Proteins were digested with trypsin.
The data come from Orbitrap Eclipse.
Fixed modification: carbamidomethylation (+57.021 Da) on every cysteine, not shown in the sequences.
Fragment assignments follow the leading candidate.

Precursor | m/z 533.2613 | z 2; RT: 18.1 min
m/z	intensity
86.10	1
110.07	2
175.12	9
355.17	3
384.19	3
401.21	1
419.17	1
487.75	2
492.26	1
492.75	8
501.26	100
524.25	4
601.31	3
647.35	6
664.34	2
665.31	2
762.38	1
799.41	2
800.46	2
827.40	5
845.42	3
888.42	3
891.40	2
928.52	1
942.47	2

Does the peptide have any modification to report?
Yes. Reportable: oxidation on M2.

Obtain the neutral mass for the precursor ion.
Multiplying (m/z − 1.00728) by 2 gives a neutral mass of 1064.508 Da.

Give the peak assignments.
175.12 is y(1) | 401.21 is y(3) | 647.35 is y(5) | 762.38 is y(6) | 419.17 is b(3) | 665.31 is b(5) | 891.40 is b(7) | 384.19 is y(3)-NH3 | 845.42 is y(7)-CH4SO | 355.17 is b(3)-CH4SO | 601.31 is b(5)-CH4SO | 827.40 is b(7)-CH4SO | 501.26 is parent-CH4SO++ | 524.25 is parent-H2O++

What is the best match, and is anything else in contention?
RM(+15.99)DFVPER, probability 99%

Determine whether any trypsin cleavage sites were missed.
Missed after R1; count 1.